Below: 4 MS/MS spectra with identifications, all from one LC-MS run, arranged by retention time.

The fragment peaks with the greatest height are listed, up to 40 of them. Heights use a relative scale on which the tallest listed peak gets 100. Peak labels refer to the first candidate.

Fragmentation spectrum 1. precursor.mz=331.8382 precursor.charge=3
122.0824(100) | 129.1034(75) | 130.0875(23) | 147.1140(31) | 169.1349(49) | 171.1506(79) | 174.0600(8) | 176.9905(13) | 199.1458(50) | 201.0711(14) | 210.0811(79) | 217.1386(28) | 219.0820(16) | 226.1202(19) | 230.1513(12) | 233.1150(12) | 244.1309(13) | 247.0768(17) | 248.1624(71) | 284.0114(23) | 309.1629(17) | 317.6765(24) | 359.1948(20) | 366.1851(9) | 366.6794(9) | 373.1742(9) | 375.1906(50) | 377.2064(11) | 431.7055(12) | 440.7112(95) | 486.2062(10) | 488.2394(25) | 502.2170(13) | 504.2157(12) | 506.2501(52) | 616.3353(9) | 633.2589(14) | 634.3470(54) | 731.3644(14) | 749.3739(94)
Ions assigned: y1-H2O = 129.10 | y1-NH3 = 130.09 | y1 = 147.11 | a2 = 217.14 | internal MD-CO = 219.08 | y2-H2O = 230.15 | internal DK = 244.13 | internal MD = 247.08 | y2 = 248.16 | y5-NH3 2+ = 309.16 | y5 2+ = 317.68 | y3-H2O = 359.19 | y6-H2O 2+ = 366.19 | y6-NH3 2+ = 366.68 | internal DKE = 373.17 | y6 2+ = 375.19 | y3 = 377.21 | y7-H2O 2+ = 431.71 | y7 2+ = 440.71 | y4-H2O = 488.24 | internal DKEE = 502.22 | internal MDKE = 504.22 | y4 = 506.25 | y5-H2O = 616.34 | y5 = 634.35 | y6-H2O = 731.36 | y6 = 749.37
Candidate: IMDKEETK
P(correct): 0.99
Formula: C41H72N10O16S
Monoisotopic mass: 992.4848 Da
Cleavages seen: 7 of 7

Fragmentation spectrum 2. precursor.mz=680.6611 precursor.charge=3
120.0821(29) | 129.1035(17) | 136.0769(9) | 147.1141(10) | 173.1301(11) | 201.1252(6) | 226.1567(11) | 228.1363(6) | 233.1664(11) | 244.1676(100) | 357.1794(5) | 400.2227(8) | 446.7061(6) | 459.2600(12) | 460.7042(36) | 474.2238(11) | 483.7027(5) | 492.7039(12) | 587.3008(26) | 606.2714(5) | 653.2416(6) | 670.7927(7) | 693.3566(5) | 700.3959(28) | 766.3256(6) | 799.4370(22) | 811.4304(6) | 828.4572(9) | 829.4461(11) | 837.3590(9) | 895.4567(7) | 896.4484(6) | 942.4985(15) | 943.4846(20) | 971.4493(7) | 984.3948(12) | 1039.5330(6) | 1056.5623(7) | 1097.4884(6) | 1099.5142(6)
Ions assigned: y1-H2O = 129.10 | y1 = 147.11 | y2-H2O = 226.16 | internal IN = 228.14 | y2 = 244.17 | y4 = 474.22 | b5-NH3 = 653.24 | y6 = 700.40 | b6-NH3 = 766.33 | y7-NH3 = 811.43 | y7 = 828.46 | b7-NH3 = 837.36 | y8 = 942.50
Candidate: C(+57.02)KEHDLAMINQLLDDPK
P(correct): 0.90
Formula: C86H142N24O29S2
Monoisotopic mass: 2038.9816 Da
Cleavages seen: 6 of 16

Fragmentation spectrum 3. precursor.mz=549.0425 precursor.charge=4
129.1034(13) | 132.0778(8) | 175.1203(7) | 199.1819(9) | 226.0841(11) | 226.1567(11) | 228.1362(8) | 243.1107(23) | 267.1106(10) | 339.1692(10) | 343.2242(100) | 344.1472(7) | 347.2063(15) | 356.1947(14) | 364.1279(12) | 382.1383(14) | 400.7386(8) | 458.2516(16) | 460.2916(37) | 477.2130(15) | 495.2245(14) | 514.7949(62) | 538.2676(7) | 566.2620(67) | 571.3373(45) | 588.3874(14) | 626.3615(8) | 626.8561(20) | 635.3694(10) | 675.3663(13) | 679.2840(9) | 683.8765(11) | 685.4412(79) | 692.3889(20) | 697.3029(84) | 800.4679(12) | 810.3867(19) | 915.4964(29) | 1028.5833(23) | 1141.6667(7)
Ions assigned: y1 = 175.12 | internal PK = 226.16 | internal IN = 228.14 | internal NQ = 243.11 | b2 = 267.11 | y6 2+ = 343.22 | internal LDD = 344.15 | y3 = 347.21 | internal INQ = 356.19 | b3-H2O = 364.13 | b3 = 382.14 | y7 2+ = 400.74 | y8 2+ = 458.25 | y4 = 460.29 | b4-H2O = 477.21 | b4 = 495.22 | y9 2+ = 514.79 | a5 = 538.27 | b5 = 566.26 | y10 2+ = 571.34 | y5 = 588.39 | y11-H2O 2+ = 626.36 | y11-NH3 2+ = 626.86 | y11 2+ = 635.37 | y12-NH3 2+ = 683.88 | y6 = 685.44 | y12 2+ = 692.39 | b6 = 697.30 | y7 = 800.47 | b7 = 810.39 | y8 = 915.50 | y9 = 1028.58 | y10 = 1141.67
Candidate: EHDLAMINQLLDDPKLTAR
P(correct): 0.99
Formula: C94H157N27O31S
Monoisotopic mass: 2192.1260 Da
Cleavages seen: 16 of 18

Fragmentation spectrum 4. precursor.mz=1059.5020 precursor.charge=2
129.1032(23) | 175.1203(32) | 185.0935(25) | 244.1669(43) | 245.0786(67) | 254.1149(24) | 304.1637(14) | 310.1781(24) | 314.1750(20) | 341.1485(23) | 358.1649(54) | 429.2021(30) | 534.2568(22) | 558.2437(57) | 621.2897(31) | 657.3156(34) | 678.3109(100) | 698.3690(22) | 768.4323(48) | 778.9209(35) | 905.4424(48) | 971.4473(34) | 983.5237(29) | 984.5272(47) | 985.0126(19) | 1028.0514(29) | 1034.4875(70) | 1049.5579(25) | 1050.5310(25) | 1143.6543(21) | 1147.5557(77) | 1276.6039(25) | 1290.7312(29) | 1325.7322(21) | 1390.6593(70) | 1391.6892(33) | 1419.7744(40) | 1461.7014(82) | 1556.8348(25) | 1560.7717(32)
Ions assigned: y1 = 175.12 | b2 = 245.08 | y2 = 304.16 | internal EIA = 314.18 | b3 = 358.16 | b4 = 429.20 | y4 = 534.26 | b5 = 558.24 | y5 = 621.29 | b6 = 657.32 | y6 = 678.31 | y8 = 905.44 | b9 = 971.45 | y9 = 1034.49 | y10 = 1147.56 | y11 = 1276.60 | y12 = 1390.66 | y13 = 1461.70 | y14 = 1560.77
Candidate: DEIAEVANEIENLGSTEER
P(correct): 0.99
Formula: C86H140N24O38
Monoisotopic mass: 2116.9760 Da
Cleavages seen: 15 of 18

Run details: The sample derives from Homo sapiens. Proteins were proteolysed with trypsin. Fragmentation used: HCD.